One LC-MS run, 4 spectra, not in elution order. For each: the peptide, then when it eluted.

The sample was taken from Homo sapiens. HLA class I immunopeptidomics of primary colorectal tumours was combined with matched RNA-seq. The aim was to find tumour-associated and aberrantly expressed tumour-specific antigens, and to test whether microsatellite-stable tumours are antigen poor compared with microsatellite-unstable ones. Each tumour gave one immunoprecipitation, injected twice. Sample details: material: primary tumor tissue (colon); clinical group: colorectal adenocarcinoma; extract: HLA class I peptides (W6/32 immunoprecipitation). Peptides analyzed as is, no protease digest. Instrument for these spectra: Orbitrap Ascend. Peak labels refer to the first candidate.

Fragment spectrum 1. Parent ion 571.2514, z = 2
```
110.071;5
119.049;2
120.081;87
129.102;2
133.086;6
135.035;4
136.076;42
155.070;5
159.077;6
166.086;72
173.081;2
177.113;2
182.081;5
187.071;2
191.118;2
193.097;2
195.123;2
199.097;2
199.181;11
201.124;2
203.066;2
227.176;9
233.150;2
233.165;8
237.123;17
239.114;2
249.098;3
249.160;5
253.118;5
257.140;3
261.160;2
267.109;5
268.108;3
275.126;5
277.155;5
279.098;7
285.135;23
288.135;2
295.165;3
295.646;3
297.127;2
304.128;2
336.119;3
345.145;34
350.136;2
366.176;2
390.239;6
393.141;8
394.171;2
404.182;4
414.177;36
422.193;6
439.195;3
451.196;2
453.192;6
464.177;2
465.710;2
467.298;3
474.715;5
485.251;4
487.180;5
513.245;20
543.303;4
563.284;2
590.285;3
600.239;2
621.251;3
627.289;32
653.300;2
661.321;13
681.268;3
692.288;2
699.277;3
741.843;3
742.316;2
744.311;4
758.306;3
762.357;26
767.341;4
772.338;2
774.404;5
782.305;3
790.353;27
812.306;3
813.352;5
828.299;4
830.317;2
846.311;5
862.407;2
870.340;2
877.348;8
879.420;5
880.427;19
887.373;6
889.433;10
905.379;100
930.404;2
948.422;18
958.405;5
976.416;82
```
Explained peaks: 110.071 = immonium H | 120.081 = immonium F | 136.076 = immonium Y | 159.077 = DA-CO internal | 166.086 = y1 | 187.071 = DA internal | 237.123 = y2 | 239.114 = HE-CO internal | 249.098 = HE-H2O internal | 257.140 = a2 | 267.109 = HE internal | 279.098 = YD internal | 285.135 = b2 | 336.119 = GYD internal | 350.136 = YDA internal | 366.176 = HEV internal | 393.141 = GGYD internal | 414.177 = b3 | 453.192 = b8 2+ | 485.251 = a4 | 513.245 = b4 | 627.289 = b6 | 762.357 = a7 | 772.338 = b7-H2O | 790.353 = b7 | 887.373 = b8-H2O | 905.379 = b8 | 948.422 = a9 | 958.405 = b9-H2O | 976.416 = b9
Putative IDs:
1) FHEVGGYDAF | near certain, 99%
Recorded at 72.6 min

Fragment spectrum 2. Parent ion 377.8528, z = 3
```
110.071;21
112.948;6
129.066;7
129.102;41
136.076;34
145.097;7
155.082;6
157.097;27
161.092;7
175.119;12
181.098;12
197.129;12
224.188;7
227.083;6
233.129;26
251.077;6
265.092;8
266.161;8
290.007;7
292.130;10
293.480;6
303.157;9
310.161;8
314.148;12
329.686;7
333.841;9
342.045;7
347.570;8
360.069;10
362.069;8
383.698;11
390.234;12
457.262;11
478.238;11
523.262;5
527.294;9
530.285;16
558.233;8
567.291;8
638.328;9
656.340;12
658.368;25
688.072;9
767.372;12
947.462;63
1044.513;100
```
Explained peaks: 110.071 = immonium H | 136.076 = immonium Y | 157.097 = a2 | 161.092 = y2 | 266.161 = HK internal | 292.130 = YQ internal | 383.698 = y7-H2O 2+ | 390.234 = y4 | 523.262 = QEHK internal | 527.294 = y5 | 558.233 = YQEH internal | 638.328 = y6-H2O | 656.340 = y6 | 767.372 = y7-NH3 | 947.462 = y8 | 1044.513 = y9
Putative IDs:
1) SPYQEHKTAA | near certain, 99%
Recorded at 12.5 min

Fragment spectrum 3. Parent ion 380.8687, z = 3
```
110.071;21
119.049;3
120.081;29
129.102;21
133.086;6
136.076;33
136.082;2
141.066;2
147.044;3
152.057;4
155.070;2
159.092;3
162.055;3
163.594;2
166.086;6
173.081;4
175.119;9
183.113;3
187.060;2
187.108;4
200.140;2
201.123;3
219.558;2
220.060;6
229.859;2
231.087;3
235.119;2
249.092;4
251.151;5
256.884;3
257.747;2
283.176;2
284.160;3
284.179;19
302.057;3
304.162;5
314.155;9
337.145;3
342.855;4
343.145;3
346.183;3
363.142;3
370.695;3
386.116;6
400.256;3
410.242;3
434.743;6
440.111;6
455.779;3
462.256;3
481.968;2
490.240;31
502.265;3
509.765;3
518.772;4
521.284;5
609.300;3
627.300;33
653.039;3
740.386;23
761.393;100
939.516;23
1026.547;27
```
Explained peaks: 110.071 = immonium H | 159.092 = immonium W | 175.119 = y1 | 304.162 = y2 | 314.155 = y4 2+ | 342.855 = y8 3+ | 370.695 = y5 2+ | 400.256 = SAKL internal | 434.743 = y6 2+ | 490.240 = y3 | 627.300 = y4 | 740.386 = y5 | 939.516 = y7 | 1026.547 = y8
Putative IDs:
1) NSAKLHWER | near certain, 99%
Recorded at 30.9 min

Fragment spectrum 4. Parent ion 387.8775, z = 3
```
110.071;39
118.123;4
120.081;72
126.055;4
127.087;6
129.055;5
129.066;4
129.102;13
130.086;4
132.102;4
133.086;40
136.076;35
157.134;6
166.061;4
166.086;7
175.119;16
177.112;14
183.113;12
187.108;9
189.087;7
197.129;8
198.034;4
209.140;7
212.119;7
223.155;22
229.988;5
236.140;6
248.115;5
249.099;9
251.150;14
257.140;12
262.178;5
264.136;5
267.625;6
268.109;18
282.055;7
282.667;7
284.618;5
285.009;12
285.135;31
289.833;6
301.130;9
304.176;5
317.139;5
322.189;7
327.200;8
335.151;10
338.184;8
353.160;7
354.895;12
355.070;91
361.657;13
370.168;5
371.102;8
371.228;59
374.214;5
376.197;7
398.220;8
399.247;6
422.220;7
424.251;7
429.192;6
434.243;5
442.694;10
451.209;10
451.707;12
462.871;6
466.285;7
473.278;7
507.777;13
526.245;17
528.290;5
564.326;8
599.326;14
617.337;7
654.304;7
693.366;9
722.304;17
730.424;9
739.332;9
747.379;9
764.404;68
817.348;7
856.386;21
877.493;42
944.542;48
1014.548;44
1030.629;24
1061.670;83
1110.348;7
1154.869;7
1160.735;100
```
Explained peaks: 110.071 = immonium H | 120.081 = immonium F | 166.086 = y1 | 257.140 = a2 | 282.667 = y4 2+ | 285.135 = b2 | 322.189 = HIA internal | 338.184 = y5-H2O 2+ | 398.220 = b3 | 399.247 = NRK internal | 507.777 = y8 2+ | 528.290 = ENRK internal | 564.326 = y4 | 693.366 = y5 | 747.379 = y6-NH3 | 764.404 = y6 | 877.493 = y7 | 1014.548 = y8
Putative IDs:
1) FHIAENRKF | near certain, 99%
Recorded at 44.5 min